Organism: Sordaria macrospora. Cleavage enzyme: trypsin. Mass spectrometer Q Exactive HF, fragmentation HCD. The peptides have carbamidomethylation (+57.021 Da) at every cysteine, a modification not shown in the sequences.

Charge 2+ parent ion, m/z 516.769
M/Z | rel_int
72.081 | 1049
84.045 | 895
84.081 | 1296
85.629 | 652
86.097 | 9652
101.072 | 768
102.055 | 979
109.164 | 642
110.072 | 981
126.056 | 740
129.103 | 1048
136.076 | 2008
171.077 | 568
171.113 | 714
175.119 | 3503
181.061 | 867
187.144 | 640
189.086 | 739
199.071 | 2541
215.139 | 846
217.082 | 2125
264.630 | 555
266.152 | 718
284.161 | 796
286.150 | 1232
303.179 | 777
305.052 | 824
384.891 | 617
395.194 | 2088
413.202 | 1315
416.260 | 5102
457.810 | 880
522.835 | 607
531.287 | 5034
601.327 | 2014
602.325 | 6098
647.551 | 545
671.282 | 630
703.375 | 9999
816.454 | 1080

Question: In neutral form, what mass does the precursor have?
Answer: First m/z − 1.00728, then × 2: 1031.523 Da.

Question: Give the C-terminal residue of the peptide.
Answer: Arginine (R).

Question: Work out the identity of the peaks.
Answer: 175.119 = y(1) +R, 303.179 = y(2) +Q, 416.260 = y(3) +I, 531.287 = y(4) +D, 266.152 = y(4)²⁺, 602.325 = y(5) +A, 703.375 = y(6) +T, 816.454 = y(7) +I, 217.082 = b(2) +ES, 286.150 = y(2)-NH3, 199.071 = b(2)-H2O, 413.202 = b(4)-H2O, 102.055 = a(1), 189.086 = a(2), 187.144 = int(IT-CO), 215.139 = int(IT), 84.045 = imm. E-H2O, 86.097 = imm. L/I, 101.072 = imm. Q

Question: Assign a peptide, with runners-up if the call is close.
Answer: ESITADIQR
Confidence: 0.99

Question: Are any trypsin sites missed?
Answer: It has none.

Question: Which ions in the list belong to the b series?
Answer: b2.

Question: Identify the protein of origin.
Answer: CDC48 protein (SMACR_00109, A0A8S8ZNS3), residues 722 to 730.

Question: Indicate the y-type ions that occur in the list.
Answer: y1, y2, y3, y4, y5, y6 and y7.